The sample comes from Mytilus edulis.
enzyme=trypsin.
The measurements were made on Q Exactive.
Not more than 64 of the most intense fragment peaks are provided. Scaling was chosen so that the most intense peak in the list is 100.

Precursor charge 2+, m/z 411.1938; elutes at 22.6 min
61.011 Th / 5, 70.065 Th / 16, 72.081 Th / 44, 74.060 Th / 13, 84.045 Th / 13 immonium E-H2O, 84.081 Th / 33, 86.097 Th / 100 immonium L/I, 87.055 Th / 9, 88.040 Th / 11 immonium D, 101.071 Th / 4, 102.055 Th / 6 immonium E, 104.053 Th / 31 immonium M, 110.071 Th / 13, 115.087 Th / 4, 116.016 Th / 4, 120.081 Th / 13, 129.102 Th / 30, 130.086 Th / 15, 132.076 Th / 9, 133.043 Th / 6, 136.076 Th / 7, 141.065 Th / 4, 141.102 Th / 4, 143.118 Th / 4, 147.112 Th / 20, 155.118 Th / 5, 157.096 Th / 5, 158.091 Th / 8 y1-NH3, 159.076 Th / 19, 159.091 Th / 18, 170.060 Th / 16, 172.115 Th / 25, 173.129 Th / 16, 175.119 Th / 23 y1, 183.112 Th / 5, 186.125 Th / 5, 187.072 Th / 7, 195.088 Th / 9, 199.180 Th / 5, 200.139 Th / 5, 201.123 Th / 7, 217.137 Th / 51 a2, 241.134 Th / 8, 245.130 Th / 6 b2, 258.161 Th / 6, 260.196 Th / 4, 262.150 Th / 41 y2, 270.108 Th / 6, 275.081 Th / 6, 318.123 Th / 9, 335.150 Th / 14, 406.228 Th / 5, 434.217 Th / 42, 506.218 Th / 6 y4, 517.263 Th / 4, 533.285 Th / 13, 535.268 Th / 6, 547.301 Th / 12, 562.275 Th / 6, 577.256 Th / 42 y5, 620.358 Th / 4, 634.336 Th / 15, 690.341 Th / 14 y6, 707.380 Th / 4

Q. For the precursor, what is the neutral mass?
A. Using (m/z − 1.00728) × 2, the mass is 820.373 Da.

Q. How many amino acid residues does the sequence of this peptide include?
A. The peptide has 7 residues.

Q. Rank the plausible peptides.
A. MLAEDSR (98%)